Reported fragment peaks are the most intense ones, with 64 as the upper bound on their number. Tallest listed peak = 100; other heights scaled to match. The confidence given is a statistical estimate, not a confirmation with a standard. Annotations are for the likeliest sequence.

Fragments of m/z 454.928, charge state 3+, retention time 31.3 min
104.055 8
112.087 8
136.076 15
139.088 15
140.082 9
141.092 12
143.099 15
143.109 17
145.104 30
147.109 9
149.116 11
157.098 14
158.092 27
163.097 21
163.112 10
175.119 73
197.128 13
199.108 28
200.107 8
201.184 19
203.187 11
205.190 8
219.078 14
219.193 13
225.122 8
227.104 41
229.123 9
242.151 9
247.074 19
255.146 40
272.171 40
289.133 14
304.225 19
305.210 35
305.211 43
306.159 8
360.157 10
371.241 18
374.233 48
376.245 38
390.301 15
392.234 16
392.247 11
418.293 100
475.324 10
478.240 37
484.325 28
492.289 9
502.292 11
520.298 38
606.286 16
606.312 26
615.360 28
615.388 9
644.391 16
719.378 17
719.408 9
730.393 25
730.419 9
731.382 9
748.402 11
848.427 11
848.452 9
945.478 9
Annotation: {"b1": 418.29, "y1": 175.12, "tag ion": 305.21, "y4": 478.24, "y1-NH3": 158.09, "y6": 719.38, "b3": 644.39, "a1": 390.30, "y2-NH3": 289.13, "y7": 848.43, "y8": 945.48, "imm M": 104.06, "imm R-NH3": 112.09, "y2": 306.16}
What it could be:
1. [+304.2054]-IPEIQATMR (confidence 98%)
Mods: an iTRAQ 8-plex tag on the N-terminus | Formula: C52[13C]7H103N16[15N]O17S | Backbone bonds with an ion: 6 of 8 | Protein: Charged multivesicular body protein 3 (LOC101094500, A0ABI7VYF7) | Residues: 148-156 | Observed mass: 1361.762 Da
Likely interfering peptide: [+304.2054]-SQIDMLVPR (3+), giving y2 272.17, y3 371.24, y4 484.33, b2 520.30, y5 615.36, y6 730.39

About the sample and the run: The specimen is from Felis catus. Experimental condition: time: 7 days post-infection. Proteins were cut into peptides with trypsin. Instrument | TripleTOF 5600.